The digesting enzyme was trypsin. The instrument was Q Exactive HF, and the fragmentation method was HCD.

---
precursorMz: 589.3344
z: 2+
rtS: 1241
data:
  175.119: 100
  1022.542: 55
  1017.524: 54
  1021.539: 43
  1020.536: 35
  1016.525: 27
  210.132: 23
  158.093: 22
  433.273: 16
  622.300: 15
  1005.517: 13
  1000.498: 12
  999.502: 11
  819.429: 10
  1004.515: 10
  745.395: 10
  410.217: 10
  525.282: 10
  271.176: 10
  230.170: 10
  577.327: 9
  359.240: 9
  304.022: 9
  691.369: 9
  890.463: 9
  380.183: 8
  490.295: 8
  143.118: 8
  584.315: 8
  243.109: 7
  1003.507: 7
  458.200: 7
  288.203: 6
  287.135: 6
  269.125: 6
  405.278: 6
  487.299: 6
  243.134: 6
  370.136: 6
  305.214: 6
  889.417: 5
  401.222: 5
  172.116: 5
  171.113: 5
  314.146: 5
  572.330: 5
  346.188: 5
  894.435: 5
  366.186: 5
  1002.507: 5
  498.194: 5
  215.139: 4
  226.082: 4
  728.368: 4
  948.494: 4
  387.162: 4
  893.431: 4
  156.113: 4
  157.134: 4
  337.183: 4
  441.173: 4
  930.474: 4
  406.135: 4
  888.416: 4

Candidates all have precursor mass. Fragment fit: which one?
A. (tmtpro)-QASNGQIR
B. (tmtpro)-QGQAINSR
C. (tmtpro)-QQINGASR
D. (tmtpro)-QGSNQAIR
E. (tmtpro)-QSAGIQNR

Final answer: D, (tmtpro)-QGSNQAIR. Count of matched b and y ions: 5 for A, 4 for B, 3 for C, 11 for D and 3 for E.

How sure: near certain
Fragment ions:
| m/z | ion |
|---|---|
| 175.119 | y1 |
| 288.203 | y2 |
| 359.240 | y3 |
| 487.299 | y4 |
| 745.395 | y7 |
| 433.273 | b1 |
| 490.295 | b2 |
| 577.327 | b3 |
| 691.369 | b4 |
| 819.429 | b5 |
| 890.463 | b6 |
| 158.093 | y1-NH3 |
| 271.176 | y2-NH3 |
| 584.315 | y5-NH3 |
| 728.368 | y7-NH3 |
| 405.278 | a1 |
| 314.146 | internal NQA |
| 387.162 | internal GSNQ |
| 305.214 | tag ion |